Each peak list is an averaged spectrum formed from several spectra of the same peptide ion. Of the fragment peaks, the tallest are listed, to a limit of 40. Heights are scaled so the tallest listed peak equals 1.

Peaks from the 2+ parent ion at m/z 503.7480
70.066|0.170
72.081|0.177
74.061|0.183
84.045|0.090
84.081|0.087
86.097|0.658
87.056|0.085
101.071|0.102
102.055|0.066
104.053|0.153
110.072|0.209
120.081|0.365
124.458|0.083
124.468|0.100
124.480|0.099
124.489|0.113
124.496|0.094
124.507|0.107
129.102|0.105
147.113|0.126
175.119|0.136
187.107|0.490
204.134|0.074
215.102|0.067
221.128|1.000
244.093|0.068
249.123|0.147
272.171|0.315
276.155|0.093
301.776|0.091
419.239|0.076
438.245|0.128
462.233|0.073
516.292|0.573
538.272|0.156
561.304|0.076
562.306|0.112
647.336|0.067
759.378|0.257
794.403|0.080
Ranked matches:
#1 LSMHHEPR | 90%
Mods: none
Formula: C42H67N15O12S
Source protein: Soluble pyridine nucleotide transhydrogenase (sthA, P27306)
Position in protein: 170-177
Residues whose order the peaks leave open: L1-H4, H5-E6
Peak annotations: imm. P 70.07; imm. E-H2O 84.05; imm. L/I 86.10; imm. E 102.06; imm. M 104.05; imm. H 110.07; y(1) 175.12; y(2) 272.17; y(4) 538.27

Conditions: The sample comes from Escherichia coli. The experiment used HCD for fragmentation.